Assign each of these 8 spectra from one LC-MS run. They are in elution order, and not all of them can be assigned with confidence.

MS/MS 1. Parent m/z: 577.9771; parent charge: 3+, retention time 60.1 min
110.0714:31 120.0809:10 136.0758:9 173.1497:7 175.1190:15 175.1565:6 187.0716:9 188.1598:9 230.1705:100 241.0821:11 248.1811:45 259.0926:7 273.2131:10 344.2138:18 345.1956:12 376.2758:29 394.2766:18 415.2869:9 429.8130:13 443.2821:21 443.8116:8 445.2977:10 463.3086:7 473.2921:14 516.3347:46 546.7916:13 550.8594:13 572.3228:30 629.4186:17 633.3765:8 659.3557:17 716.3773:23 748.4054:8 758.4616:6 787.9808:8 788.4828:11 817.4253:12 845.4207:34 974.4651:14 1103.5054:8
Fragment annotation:
376.2758	y1
445.2977	y2
516.3347	y3
629.4186	y4
758.4616	y5
344.2138	b1
443.2821	b2
572.3228	b3
659.3557	b4
716.3773	b5
845.4207	b6
974.4651	b7
1103.5054	b8
415.2869	a2
817.4253	a6
187.0716	internal GE
241.0821	internal EE-H2O
259.0926	internal EE
230.1705	tag ion
What it could be:
  (tmt)-NVESGEEELAS(-h2o)K(tmt) (prob. 0.80)

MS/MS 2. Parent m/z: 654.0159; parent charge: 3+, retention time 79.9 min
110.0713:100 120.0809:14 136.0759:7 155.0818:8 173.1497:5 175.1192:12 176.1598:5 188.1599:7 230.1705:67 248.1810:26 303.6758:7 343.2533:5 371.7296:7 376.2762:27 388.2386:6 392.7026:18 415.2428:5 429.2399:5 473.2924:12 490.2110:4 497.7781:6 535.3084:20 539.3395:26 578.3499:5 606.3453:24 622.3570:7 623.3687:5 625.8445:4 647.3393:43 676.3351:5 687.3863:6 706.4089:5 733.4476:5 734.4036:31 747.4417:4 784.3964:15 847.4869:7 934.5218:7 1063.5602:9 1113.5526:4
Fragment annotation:
376.2762	y1
473.2924	y2
647.3393	y3
784.3964	y4
392.7026	y4 2+
1113.5526	y7
388.2386	b2
535.3084	b3
606.3453	b4
734.4036	b5
847.4869	b6
934.5218	b7
1063.5602	b8
578.3499	a4
706.4089	a5
110.0713	imm. H
120.0809	imm. F
230.1705	tag ion
What it could be:
  [+229.1629]-GTFAQLSELHC[+71.0371]D[-18.0106]K[+229.1629] (prob. 0.40)

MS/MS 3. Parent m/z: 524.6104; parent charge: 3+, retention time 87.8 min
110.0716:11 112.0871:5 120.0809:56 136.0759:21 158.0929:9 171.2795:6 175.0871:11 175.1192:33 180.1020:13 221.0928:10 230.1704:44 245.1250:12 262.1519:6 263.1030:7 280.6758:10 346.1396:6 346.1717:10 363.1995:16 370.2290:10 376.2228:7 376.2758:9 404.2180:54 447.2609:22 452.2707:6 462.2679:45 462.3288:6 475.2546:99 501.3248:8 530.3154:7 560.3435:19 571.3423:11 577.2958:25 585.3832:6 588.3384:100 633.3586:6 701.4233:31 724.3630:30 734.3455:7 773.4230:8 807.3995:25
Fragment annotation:
175.1192	y1
262.1519	y2
363.1995	y3
462.2679	y4
577.2958	y5
724.3630	y6
404.2180	b1
475.2546	b2
588.3384	b3
701.4233	b4
158.0929	y1-NH3
245.1250	y2-NH3
346.1717	y3-NH3
807.3995	y7-CH4SO
376.2228	a1
447.2609	a2
560.3435	a3
263.1030	internal FD
112.0871	imm. R-NH3
120.0809	imm. F
230.1704	tag ion
What it could be:
  [+229.1629]-C[+71.0371]AIIM[+15.9949]FDVTSR (prob. 0.90)
Protein: GTP-binding nuclear protein Ran (RAN, P62826)

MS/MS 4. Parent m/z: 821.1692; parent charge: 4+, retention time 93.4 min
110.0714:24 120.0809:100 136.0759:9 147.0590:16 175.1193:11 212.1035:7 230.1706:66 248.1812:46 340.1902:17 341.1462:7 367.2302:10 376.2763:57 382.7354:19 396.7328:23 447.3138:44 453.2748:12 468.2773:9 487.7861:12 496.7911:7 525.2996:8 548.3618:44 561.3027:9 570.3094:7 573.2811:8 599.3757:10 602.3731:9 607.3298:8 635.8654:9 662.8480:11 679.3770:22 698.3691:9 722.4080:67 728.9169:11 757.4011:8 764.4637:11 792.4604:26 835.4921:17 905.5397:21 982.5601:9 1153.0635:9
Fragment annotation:
376.2763	y1
447.3138	y2
548.3618	y3
722.4080	y4
835.4921	y5
982.5601	y6
367.2302	b1
468.2773	b2
525.2996	b3
679.3770	b5
340.1902	b5 2+
792.4604	b6
396.7328	b6 2+
905.5397	b7
453.2748	b7 2+
496.7911	b8 2+
570.3094	b9 2+
662.8480	b11 2+
698.3691	b12 2+
487.7861	b8-H2O 2+
561.3027	b9-H2O 2+
764.4637	a6
212.1035	internal PN
110.0714	imm. H
120.0809	imm. F
230.1706	tag ion
What it could be:
  [+229.1629]-HTGPGILSM[+15.9949]ANAGPNTN[+0.9840]GSQFFIC[+71.0371]TAK[+229.1629] via the M+1 peak (prob. 0.70)
  [+229.1629]-HTGPGILSM[+15.9949]ANAGPN[+0.9840]TNGSQFFIC[+71.0371]TAK[+229.1629] via the M+1 peak (prob. 0.15)
Protein: Peptidyl-prolyl cis-trans isomerase A (PPIA, P62937)

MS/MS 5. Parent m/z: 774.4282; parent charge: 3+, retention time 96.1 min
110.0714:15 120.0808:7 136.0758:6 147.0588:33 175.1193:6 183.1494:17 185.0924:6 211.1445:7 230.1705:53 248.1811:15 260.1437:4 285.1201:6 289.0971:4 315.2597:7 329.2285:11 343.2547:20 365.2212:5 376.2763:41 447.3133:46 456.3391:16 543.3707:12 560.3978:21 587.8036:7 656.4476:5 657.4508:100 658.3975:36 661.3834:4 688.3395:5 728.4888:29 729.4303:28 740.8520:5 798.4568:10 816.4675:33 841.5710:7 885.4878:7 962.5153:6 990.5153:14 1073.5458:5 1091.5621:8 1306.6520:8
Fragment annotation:
376.2763	y1
447.3133	y2
560.3978	y3
657.4508	y4
329.2285	y4 2+
728.4888	y5
841.5710	y6
343.2547	b1
456.3391	b2
543.3707	b3
658.3975	b4
729.4303	b5
816.4675	b6
990.5153	b7
1091.5621	b8
1306.6520	b10
798.4568	b6-H2O
1073.5458	b8-H2O
315.2597	a1
962.5153	a7
183.1494	internal PL-CO
211.1445	internal PL
289.0971	internal NC[+71.0371]
230.1705	tag ion
What it could be:
  [+229.1629]-IISN[+0.9840]ASC[+71.0371]TTNC[+71.0371]LAPLAK[+229.1629] (prob. 0.90)
Protein: Glyceraldehyde-3-phosphate dehydrogenase (GAPDH, P04406)

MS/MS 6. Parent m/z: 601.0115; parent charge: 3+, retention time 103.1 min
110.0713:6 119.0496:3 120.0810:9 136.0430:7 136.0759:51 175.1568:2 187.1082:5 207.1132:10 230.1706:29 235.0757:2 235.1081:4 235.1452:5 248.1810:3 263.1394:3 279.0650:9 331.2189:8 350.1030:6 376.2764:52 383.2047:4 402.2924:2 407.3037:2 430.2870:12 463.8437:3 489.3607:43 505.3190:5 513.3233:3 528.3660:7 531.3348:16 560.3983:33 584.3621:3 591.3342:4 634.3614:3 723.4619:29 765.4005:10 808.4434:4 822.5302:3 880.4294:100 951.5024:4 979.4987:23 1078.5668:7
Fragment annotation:
376.2764	y1
489.3607	y2
560.3983	y3
723.4619	y4
822.5302	y5
331.2189	b1
430.2870	b2
531.3348	b3
765.4005	b5
880.4294	b6
979.4987	b7
1078.5668	b8
513.3233	b3-H2O
584.3621	b4-H2O
402.2924	a2
951.5024	a7
207.1132	internal YA-CO
235.0757	internal AM(diox)
235.1081	internal YA
235.1452	internal VY-CO
263.1394	internal VY
279.0650	internal M(diox)D
350.1030	internal AM(diox)D
136.0759	imm. Y
230.1706	tag ion
What it could be:
  (tmt)-TVTAM(diox)DVVYALK(tmt) (prob. 0.90)
Molecular formula: C75[13C]8H139N15[15N]2O24S; Bonds covered: 10 of 11; Protein: Histone H4 (H4C1, P62805); Order taken from the database: A4-M5

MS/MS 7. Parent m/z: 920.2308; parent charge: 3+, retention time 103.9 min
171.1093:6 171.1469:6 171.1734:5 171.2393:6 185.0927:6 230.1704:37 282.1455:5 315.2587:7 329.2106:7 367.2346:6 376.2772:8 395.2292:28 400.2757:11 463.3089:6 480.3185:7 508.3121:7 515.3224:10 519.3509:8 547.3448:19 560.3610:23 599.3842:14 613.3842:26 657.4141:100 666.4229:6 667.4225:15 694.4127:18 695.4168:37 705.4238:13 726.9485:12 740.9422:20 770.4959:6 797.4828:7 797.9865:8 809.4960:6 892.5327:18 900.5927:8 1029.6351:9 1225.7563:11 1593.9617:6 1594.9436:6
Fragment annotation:
376.2772	y1
463.3089	y2
560.3610	y3
657.4141	y4
329.2106	y4 2+
770.4959	y5
900.5927	b4
1029.6351	b5
515.3224	b5 2+
1225.7563	b7
613.3842	b7 2+
705.4238	b9 2+
740.9422	b10 2+
1593.9617	b11
797.4828	b11 2+
185.0927	internal PS
282.1455	internal PPS
395.2292	internal LPPS
508.3121	internal PPSLI
230.1704	tag ion
797.9865	b11 2+ isotope
What it could be:
  (tmt)-ALEK(tmt)EPVPSALPPSLIPPSK(tmt) via the M+1 peak (prob. 0.99)
Molecular formula: C120[13C]12H220N25[15N]3O34; Bonds covered: 11 of 19; Protein: Epidermal growth factor receptor substrate 15-like 1 (EPS15L1, Q9UBC2); Order taken from the database: A1-K4, P6-V7, P8-S9, P12-L15

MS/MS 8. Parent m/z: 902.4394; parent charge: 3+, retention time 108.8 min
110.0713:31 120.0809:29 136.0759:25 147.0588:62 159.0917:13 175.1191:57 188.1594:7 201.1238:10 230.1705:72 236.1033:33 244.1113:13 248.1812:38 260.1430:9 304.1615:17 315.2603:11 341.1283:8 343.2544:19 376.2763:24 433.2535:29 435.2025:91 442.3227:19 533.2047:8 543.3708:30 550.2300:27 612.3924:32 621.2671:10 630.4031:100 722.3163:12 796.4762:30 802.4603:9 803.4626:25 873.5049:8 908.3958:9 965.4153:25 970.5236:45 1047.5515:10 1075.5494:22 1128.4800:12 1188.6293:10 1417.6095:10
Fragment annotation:
175.1191	y1
304.1615	y2
435.2025	y3
550.2300	y4
621.2671	y5
722.3163	y6
908.3958	y7
965.4153	y8
1128.4800	y9
1417.6095	y12
343.2544	b1
442.3227	b2
543.3708	b3
630.4031	b4
1075.5494	b7
1188.6293	b8
533.2047	y4-NH3
612.3924	b4-H2O
315.2603	a1
1047.5515	a7
201.1238	internal VT
136.0759	imm. Y
159.0917	imm. W
230.1705	tag ion
What it could be:
  [+229.1629]-LVTSPC[+71.0371]C[+71.0371]IVTSTYGWTAN[+0.9840]MER via the M+1 peak (prob. 0.90)
Protein: Heat shock protein HSP 90-alpha (HSP90AA1, P07900)

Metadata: Species of origin: Homo sapiens. The study asks how homozygous knockout of HBB in the human erythroid progenitor cell line HUDEP2 leads to up-regulation of HBG1/2 (fetal globin). Wild-type and HBB-knockout cells (three biological replicates each) were compared by ATAC-seq, RNA-seq, TMT-labelled proteomics and TiO2-enriched phosphoproteomics. Experimental condition: strain: HUDEP2; material: cells; mixed conditions: wild type and HBB knockout. The protease used was trypsin. Recorded with HCD fragmentation (instrument: LTQ Orbitrap).